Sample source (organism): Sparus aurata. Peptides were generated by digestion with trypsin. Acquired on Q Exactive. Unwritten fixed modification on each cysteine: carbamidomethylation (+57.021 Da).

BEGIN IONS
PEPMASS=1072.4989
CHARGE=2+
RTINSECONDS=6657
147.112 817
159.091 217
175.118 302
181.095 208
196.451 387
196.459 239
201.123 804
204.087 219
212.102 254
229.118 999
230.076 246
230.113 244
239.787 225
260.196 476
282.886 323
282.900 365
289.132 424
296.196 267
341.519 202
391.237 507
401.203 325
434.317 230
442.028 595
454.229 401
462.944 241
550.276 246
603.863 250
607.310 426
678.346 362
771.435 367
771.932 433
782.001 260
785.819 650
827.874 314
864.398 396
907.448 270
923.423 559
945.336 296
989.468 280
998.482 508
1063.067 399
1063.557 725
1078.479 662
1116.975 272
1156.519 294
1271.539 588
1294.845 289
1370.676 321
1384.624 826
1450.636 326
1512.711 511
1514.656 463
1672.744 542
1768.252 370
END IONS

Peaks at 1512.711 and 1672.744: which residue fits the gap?
Here the gap is 160.033, a match for cysteine (C) with carbamidomethylation with its residue mass of 160.031.

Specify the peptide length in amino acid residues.
Its length is 19 residues.

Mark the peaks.
147.112,y1
260.196,y2
391.237,y3
607.310,y5
678.346,y6
1156.519,y10
1271.539,y11
1384.624,y12
1512.711,y13
1672.744,y14
229.118,b2
401.203,b4
827.874,y14-H2O²⁺
454.229,b5-H2O
201.123,a2
212.102,int AAS-H2O
230.113,int AAS

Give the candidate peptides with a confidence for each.
DLATACKLDYDEAASEMLK, 0.99

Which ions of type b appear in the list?
b2 and b4.